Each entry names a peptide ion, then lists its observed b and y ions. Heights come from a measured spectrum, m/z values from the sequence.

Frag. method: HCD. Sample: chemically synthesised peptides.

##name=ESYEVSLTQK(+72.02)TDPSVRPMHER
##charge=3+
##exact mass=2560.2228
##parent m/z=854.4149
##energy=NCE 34
(175.119, 11) [y1],
(217.082, 3) [b2],
(304.162, 1) [y2],
(380.145, 6) [b3],
(509.188, 5) [b4],
(554.788, 100) [y9(2+)],
(608.256, 1) [b5],
(612.301, 1) [y10(2+)],
(662.825, 4) [y11(2+)],
(669.314, 6) [y5],
(762.883, 6) [y12(2+)],
(808.372, 1) [b7],
(826.912, 7) [y13(2+)],
(868.915, 1) [b15(2+)],
(877.436, 20) [y14(2+)],
(933.978, 10) [y15(2+)],
(977.494, 36) [y16(2+)],
(1027.028, 14) [y17(2+)],
(1091.550, 12) [y18(2+)],
(1108.568, 13) [y9],
(1173.081, 1) [y19(2+)]

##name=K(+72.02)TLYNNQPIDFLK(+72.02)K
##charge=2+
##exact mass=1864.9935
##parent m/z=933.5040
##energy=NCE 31
(147.113, 23) [y1],
(302.171, 58) [b2],
(347.229, 57) [y2],
(415.255, 53) [b3],
(460.313, 22) [y3],
(466.776, 1) [y7(2+)],
(467.735, 1) [b7(2+)],
(516.261, 1) [b8(2+)],
(530.805, 1) [y8(2+)],
(572.803, 1) [b9(2+)],
(578.318, 8) [b4],
(607.381, 28) [y4],
(692.361, 6) [b5],
(722.408, 31) [y5],
(806.404, 7) [b6],
(835.492, 4) [y6],
(932.545, 100) [y7],
(1031.516, 1) [b8],
(1060.604, 5) [y8],
(1144.600, 1) [b9],
(1174.647, 12) [y9],
(1259.627, 1) [b10],
(1288.690, 25) [y10],
(1451.753, 21) [y11],
(1564.837, 8) [y12],
(1665.885, 3) [y13]

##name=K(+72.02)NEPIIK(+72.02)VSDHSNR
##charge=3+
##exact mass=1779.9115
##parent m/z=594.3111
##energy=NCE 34
(175.119, 21) [y1],
(257.130, 7) [y4(2+)],
(289.162, 5) [y2],
(314.644, 3) [y5(2+)],
(315.166, 65) [b2],
(358.160, 12) [y6(2+)],
(376.194, 19) [y3],
(407.694, 5) [y7(2+)],
(444.209, 43) [b3],
(507.752, 27) [y8(2+)],
(513.253, 69) [y4],
(541.262, 4) [b4],
(564.294, 33) [y9(2+)],
(620.836, 9) [y10(2+)],
(628.280, 20) [y5],
(654.346, 10) [b5],
(669.362, 66) [y11(2+)],
(715.312, 100) [y6],
(733.884, 6) [y12(2+)],
(767.430, 12) [b6],
(790.905, 6) [y13(2+)],
(814.380, 100) [y7],
(967.546, 3) [b7],
(1014.496, 88) [y8],
(1127.580, 56) [y9],
(1240.664, 9) [y10],
(1337.717, 9) [y11]

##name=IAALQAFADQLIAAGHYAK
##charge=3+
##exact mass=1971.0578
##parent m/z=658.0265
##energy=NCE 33
(147.113, 25) [y1],
(185.128, 100) [b2],
(218.150, 11) [y2],
(256.166, 68) [b3],
(381.213, 22) [y3],
(415.730, 8) [y8(2+)],
(518.272, 17) [y4],
(568.345, 9) [b6],
(575.294, 34) [y5],
(646.331, 41) [y6],
(717.368, 90) [y7],
(830.452, 81) [y8],
(943.536, 26) [y9],
(1029.536, 16) [b10],
(1071.595, 17) [y10],
(1142.620, 8) [b11],
(1186.621, 26) [y11],
(1257.659, 27) [y12],
(1404.727, 18) [y13],
(1475.764, 14) [y14]

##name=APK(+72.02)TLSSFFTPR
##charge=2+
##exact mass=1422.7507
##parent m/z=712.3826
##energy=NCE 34
(169.097, 8) [b2],
(175.119, 9) [y1],
(272.172, 12) [y2],
(369.213, 45) [b3],
(373.219, 7) [y3],
(470.261, 10) [b4],
(520.288, 14) [y4],
(583.345, 2) [b5],
(628.338, 2) [y10(2+)],
(667.356, 8) [y5],
(670.377, 1) [b6],
(676.864, 29) [y11(2+)],
(754.388, 17) [y6],
(841.420, 54) [y7],
(904.477, 1) [b8],
(954.504, 46) [y8],
(1055.552, 100) [y9],
(1255.668, 37) [y10],
(1352.721, 1) [y11]

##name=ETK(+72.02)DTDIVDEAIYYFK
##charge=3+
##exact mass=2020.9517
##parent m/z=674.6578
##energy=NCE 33
(147.113, 39) [y1],
(294.181, 76) [y2],
(367.200, 5) [y5(2+)],
(431.214, 14) [b3],
(457.245, 73) [y3],
(487.737, 6) [b8(2+)],
(546.241, 13) [b4],
(620.308, 100) [y4],
(647.288, 9) [b5],
(733.392, 55) [y5],
(762.315, 77) [b6],
(804.429, 57) [y6],
(875.399, 34) [b7],
(933.472, 44) [y7],
(1048.499, 99) [y8],
(1147.567, 23) [y9]

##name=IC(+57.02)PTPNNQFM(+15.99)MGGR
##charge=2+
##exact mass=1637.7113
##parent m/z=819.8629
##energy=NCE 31
(175.119, 96) [y1],
(274.122, 2) [b2],
(289.162, 19) [y3],
(420.202, 13) [y4],
(478.707, 6) [y8(2+)],
(567.238, 14) [y5],
(584.255, 100) [y10(2+)],
(634.779, 3) [y11(2+)],
(683.306, 22) [y12(2+)],
(683.318, 5) [b6],
(714.306, 10) [y6],
(797.361, 8) [b7],
(842.365, 14) [y7],
(956.408, 17) [y8],
(1070.451, 5) [y9],
(1167.503, 66) [y10],
(1268.551, 25) [y11],
(1365.604, 38) [y12]

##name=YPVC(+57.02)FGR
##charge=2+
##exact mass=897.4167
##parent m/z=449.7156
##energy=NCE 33
(175.119, 18) [y1],
(232.140, 5) [y2],
(261.123, 8) [b2],
(270.123, 1) [y4(2+)],
(319.658, 2) [y5(2+)],
(360.192, 1) [b3],
(368.184, 48) [y6(2+)],
(379.209, 16) [y3],
(539.240, 100) [y4],
(638.308, 86) [y5],
(735.361, 54) [y6]

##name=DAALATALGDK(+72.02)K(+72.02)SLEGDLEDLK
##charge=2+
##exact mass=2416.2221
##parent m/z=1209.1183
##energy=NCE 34
(147.113, 13) [y1],
(187.071, 43) [b2],
(258.108, 100) [b3],
(260.197, 25) [y2],
(371.193, 34) [b4],
(375.224, 22) [y3],
(442.230, 30) [b5],
(504.266, 16) [y4],
(543.277, 17) [b6],
(614.314, 11) [b7],
(617.350, 35) [y5],
(727.398, 5) [b8],
(732.377, 9) [y6],
(789.399, 51) [y7],
(918.441, 31) [y8],
(1031.526, 18) [y9],
(1099.563, 3) [b11],
(1118.558, 50) [y10],
(1318.674, 24) [y11],
(1518.790, 13) [y12],
(1633.817, 7) [y13],
(1690.838, 33) [y14],
(1803.922, 11) [y15],
(1874.959, 6) [y16],
(1976.007, 2) [y17]

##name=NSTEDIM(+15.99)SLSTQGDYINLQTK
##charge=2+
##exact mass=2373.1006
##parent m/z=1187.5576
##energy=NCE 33
(147.113, 29) [y1],
(202.082, 35) [b2],
(248.160, 35) [y2],
(376.219, 37) [y3],
(432.173, 10) [b4],
(489.303, 38) [y4],
(547.199, 53) [b5],
(603.346, 100) [y5],
(660.284, 20) [b6],
(716.430, 37) [y6],
(879.493, 37) [y7],
(994.520, 18) [y8],
(1051.542, 53) [y9],
(1179.600, 23) [y10],
(1280.648, 28) [y11],
(1367.680, 73) [y12],
(1480.764, 13) [y13],
(1567.796, 27) [y14]

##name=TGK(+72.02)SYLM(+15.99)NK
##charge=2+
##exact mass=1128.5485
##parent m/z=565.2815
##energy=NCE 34
(147.113, 18) [y1],
(159.076, 13) [b2],
(261.156, 23) [y2],
(359.193, 44) [b3],
(408.191, 36) [y3],
(446.225, 3) [b4],
(486.247, 17) [y7(2+)],
(521.275, 32) [y4],
(684.339, 27) [y5],
(771.371, 100) [y6],
(971.487, 12) [y7],
(1028.508, 12) [y8]

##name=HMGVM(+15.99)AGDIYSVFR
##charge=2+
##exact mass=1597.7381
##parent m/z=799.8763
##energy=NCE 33
(175.119, 43) [y1],
(269.107, 100) [b2],
(322.187, 7) [y2],
(326.128, 20) [b3],
(425.197, 22) [b4],
(508.288, 5) [y4],
(572.232, 5) [b5],
(671.351, 12) [y5],
(784.435, 44) [y6],
(899.462, 7) [y7],
(956.484, 28) [y8],
(1027.521, 49) [y9],
(1174.556, 16) [y10],
(1330.646, 54) [y12],
(1461.687, 12) [y13]